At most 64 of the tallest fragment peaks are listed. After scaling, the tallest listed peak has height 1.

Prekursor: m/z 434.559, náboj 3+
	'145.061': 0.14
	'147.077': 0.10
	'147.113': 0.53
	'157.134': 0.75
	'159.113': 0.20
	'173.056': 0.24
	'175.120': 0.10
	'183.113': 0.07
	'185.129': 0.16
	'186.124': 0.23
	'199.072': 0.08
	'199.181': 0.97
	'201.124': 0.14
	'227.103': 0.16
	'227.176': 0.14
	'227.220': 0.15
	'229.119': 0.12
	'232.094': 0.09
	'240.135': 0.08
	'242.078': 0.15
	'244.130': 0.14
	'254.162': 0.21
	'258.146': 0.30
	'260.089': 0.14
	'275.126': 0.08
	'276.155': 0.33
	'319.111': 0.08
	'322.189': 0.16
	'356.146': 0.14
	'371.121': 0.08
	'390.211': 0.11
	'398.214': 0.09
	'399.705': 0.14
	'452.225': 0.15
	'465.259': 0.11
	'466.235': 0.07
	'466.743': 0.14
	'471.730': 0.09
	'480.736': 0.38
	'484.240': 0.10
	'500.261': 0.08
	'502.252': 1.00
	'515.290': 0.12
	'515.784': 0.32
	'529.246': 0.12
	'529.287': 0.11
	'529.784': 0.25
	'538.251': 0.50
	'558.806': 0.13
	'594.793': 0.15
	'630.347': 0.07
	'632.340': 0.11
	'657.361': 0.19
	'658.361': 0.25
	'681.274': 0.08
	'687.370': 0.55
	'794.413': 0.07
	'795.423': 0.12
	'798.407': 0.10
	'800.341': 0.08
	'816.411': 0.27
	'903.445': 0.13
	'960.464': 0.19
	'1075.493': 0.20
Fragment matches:
GS internal	145.061
y1	147.113
DG internal	173.056
GK internal	186.124
a2	199.181
LD-CO internal	201.124
PE internal	227.103
b2	227.176
LD internal	229.119
DGS-H2O internal	242.078
y2-H2O	258.146
DGS internal	260.089
y2	276.155
PEE internal	356.146
y7-H2O++	399.705
y8++	452.225
y9-H2O++	471.730
y9++	480.736
y4-H2O	484.240
y4	502.252
y10-H2O++	529.246
y10++	538.251
y11++	594.793
y5	630.347
y6	687.370
y7-H2O	798.407
y7	816.411
y8	903.445
y9	960.464
y10	1075.493
ID: LLDGSEGKPEEK 0.99
Share of listed intensity explained: 61%; Protein match: Transcription elongation factor (tcea2, F1QTS2); Position in protein: 78-89; Neutral mass: 1300.655 Da

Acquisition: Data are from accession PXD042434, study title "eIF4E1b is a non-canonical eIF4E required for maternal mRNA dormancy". Source organism: Danio rerio. Protein digestion was performed with trypsin. Fragmentation by HCD.